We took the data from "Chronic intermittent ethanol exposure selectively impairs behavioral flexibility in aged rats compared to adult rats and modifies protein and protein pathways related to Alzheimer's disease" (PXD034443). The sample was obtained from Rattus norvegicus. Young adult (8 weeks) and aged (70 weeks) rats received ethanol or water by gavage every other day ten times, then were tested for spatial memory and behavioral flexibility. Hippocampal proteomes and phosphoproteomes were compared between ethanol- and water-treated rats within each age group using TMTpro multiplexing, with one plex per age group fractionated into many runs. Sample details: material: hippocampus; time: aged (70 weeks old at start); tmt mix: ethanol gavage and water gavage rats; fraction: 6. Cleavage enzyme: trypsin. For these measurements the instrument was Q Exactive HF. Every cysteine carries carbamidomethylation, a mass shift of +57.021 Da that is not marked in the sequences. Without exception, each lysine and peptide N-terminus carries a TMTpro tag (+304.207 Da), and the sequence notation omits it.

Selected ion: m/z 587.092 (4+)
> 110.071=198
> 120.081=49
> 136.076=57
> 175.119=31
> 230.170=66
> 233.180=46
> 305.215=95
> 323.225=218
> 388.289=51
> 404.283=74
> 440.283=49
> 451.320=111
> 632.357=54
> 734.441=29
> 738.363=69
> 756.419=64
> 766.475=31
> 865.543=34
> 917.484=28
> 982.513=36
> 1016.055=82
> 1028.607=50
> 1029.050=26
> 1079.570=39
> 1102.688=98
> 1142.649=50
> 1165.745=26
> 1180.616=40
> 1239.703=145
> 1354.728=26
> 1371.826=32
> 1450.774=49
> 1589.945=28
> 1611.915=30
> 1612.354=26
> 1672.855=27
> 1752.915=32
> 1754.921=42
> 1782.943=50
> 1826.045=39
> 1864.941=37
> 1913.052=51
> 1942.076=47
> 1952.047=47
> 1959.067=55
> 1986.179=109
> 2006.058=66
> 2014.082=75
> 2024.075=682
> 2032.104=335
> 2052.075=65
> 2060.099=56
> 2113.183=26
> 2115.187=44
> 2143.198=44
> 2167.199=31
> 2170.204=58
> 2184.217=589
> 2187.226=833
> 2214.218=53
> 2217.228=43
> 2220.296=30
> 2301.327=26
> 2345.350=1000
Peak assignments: no assignments
Best hit: no confident match